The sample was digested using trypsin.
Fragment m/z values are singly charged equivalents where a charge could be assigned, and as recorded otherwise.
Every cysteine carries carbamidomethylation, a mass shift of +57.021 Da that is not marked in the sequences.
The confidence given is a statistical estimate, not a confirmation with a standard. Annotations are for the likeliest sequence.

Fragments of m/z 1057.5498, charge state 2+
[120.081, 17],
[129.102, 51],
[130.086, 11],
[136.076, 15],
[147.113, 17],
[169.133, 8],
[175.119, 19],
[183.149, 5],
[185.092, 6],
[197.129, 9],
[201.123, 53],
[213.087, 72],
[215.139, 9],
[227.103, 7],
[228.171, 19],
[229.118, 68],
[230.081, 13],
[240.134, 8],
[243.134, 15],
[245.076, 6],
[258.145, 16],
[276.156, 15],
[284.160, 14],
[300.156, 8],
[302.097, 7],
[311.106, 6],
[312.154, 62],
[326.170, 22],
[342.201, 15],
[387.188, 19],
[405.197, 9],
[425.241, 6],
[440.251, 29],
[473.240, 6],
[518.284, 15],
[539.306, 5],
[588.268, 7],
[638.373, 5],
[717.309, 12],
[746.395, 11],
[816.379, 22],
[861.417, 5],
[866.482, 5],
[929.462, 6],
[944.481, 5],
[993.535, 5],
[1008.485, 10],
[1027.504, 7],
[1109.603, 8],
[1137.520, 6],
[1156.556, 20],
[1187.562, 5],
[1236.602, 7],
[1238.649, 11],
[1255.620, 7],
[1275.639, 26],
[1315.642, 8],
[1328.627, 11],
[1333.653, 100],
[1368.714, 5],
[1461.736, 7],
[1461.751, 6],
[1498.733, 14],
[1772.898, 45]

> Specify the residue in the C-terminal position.
Lysine (K).

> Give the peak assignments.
[(120.081, "imm(F)"), (129.102, "y1-18"), (130.086, "y1-17"), (147.113, "y1"), (169.133, "int PV-28"), (185.092, "int PD-28"), (197.129, "int PV"), (201.123, "a2"), (213.087, "int PD"), (215.139, "int IE-28"), (228.171, "int VK"), (229.118, "b2"), (243.134, "int IE"), (245.076, "int DE"), (258.145, "y2-18"), (276.156, "y2"), (312.154, "int PDV"), (326.170, "int IPD"), (342.201, "b3"), (387.188, "y3-18"), (405.197, "y3"), (425.241, "int IPDV"), (440.251, "int PDVK"), (473.240, "int PVEF"), (518.284, "y4"), (588.268, "int PVEFD"), (717.309, "int PVEFDE"), (746.395, "y6"), (861.417, "y7"), (1008.485, "y8"), (1137.520, "y9"), (1236.602, "y10"), (1315.642, "y11-18"), (1333.653, "y11"), (1368.714, "b12"), (1461.751, "y12"), (1772.898, "y15")]

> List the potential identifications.
  DIIPDVKPVEFDEVIEEK 99%